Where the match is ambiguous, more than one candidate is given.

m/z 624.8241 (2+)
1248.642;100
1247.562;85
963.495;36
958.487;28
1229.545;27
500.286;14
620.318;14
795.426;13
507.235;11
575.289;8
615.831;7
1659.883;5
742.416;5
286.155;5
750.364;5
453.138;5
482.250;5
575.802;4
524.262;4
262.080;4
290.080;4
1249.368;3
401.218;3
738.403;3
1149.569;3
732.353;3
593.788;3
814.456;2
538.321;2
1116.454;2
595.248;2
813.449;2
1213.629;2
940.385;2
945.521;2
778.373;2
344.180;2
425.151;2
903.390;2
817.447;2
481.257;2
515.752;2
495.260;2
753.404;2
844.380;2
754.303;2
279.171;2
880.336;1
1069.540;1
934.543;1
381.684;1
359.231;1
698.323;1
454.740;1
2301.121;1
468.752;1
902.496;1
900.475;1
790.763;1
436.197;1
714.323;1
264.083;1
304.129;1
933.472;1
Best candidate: VWK(hib)ELATC(cam)R (90%)
PTMs: hydroxyisobutyrylation on K3 and carbamidomethylation on C8
Elemental formula: C55H89N15O16S
Monoisotopic mass: 1247.6332 Da
Share of listed intensity explained: 44%
Backbone bonds with an ion: 6 of 8
Peak assignments: 286.155 is b2, 436.197 is y3, 482.250 is y7++, 500.286 is b3, 507.235 is y4, 575.289 is y8++, 620.318 is y5, 742.416 is b5, 813.449 is b6, 963.495 is y7, 1149.569 is y8, 1248.642 is parent

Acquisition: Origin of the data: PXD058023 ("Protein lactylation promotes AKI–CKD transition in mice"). Sample origin: Mus musculus. Experimental condition: material: kidney. Digest: trypsin. Note that the instrument was timsTOF Pro. Where isotope peaks gave a fragment's charge, it was converted to its singly charged m/z.